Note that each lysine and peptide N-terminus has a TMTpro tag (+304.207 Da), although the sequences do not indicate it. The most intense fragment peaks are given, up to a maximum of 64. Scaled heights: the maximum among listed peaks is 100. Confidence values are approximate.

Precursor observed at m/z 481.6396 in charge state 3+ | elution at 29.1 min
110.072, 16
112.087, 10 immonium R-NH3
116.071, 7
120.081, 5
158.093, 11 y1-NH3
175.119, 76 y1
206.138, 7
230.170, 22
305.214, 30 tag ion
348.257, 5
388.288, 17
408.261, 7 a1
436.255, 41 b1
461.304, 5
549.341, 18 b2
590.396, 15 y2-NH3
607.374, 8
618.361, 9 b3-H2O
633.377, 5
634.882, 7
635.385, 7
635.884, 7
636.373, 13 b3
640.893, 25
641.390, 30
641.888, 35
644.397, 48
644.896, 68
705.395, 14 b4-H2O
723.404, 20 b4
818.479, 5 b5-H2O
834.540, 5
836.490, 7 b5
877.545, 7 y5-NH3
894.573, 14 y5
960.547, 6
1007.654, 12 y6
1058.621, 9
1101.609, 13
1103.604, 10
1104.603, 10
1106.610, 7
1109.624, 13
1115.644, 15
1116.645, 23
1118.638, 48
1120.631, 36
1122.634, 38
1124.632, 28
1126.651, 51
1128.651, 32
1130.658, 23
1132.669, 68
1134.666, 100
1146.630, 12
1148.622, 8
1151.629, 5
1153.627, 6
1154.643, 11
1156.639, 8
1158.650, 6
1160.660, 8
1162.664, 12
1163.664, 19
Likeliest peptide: MISSLKR, very strong
Modifications: only the fixed ones
Formula: C51[13C]14H117N13[15N]4O16S
Theoretical neutral mass: 1441.8936 Da
Precursor error: +2.3 ppm
Explained intensity: 24%
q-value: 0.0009
Source protein: Regulator of microtubule dynamics protein 2 (Rmdn2, Q8BSE0)
Species: Mus musculus
Neutral mass: 1441.897 Da
Residues whose order the peaks leave open: none

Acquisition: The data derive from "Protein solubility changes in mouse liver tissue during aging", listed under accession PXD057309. Material from Mus musculus was analysed. Sample details: run type: fraction series; material: liver; fraction: 15. Proteins were subjected to digestion with trypsin. The fragmentation method was HCD, and the measurements were made on Orbitrap Exploris 480.